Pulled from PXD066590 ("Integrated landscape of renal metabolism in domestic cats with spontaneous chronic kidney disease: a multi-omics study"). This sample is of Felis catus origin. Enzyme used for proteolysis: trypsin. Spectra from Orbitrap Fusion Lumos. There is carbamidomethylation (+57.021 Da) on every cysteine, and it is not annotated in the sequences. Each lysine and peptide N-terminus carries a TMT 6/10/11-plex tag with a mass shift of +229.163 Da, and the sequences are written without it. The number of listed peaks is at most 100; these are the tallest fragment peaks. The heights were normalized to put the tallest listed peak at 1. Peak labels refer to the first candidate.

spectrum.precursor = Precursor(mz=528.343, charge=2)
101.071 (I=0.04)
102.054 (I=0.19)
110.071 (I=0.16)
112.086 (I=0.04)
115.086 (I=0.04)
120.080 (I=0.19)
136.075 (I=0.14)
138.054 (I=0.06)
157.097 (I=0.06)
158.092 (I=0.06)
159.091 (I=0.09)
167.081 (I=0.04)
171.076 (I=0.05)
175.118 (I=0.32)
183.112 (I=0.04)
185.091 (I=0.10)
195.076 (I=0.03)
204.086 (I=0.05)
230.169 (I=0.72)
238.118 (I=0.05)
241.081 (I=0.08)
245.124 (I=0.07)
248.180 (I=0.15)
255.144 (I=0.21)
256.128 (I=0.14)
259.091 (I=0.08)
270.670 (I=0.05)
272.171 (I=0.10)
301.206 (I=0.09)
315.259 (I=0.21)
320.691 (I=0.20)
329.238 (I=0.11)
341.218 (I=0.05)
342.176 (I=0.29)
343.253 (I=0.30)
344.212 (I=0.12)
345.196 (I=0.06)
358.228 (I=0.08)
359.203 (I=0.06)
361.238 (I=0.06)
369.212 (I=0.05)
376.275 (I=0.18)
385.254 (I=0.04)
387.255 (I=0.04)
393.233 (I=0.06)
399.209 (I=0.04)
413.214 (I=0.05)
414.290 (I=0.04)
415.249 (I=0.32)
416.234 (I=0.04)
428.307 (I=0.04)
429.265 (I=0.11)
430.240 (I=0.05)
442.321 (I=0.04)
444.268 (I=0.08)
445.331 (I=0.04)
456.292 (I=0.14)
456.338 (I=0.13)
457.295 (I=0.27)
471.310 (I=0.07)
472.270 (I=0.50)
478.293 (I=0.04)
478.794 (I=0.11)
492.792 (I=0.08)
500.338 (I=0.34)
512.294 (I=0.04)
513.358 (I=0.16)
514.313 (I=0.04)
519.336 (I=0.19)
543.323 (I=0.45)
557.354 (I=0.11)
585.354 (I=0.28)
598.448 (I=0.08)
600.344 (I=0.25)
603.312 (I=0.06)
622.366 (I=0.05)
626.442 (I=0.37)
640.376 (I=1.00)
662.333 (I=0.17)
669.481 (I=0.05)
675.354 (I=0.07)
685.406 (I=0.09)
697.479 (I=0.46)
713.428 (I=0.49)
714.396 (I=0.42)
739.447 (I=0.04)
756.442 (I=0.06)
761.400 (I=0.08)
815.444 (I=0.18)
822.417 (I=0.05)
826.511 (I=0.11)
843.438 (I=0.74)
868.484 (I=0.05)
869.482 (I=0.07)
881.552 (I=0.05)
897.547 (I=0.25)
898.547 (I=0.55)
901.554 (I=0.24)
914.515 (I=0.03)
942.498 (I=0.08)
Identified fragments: 175.118 y1; 359.203 y3; 430.240 y4; 543.323 y5; 600.344 y6; 713.428 y7; 343.253 b1; 456.338 b2; 513.358 b3; 626.442 b4; 697.479 b5; 158.092 y1-NH3; 245.124 y2-NH3; 342.176 y3-NH3; 413.214 y4-NH3; 315.259 a1; 598.448 a4; 669.481 a5; 519.336 precursor-H2O(2+); 238.118 internal-APS-H2O; 256.128 internal-APS; 369.212 internal-LAPS; 112.086 imm. R-NH3; 230.169 intact tag
Potential peptides: {"ILGLAPSR": "almost certain"}
Formula: C45[13C]4H87N12[15N]O12
Calculated mass: 1054.6702 Da
Bonds covered: 6 of 7
From protein: Calcium load-activated calcium channel (TMCO1, A0ABI7W4U3)
Residues: 161-168
Taxon: Felis catus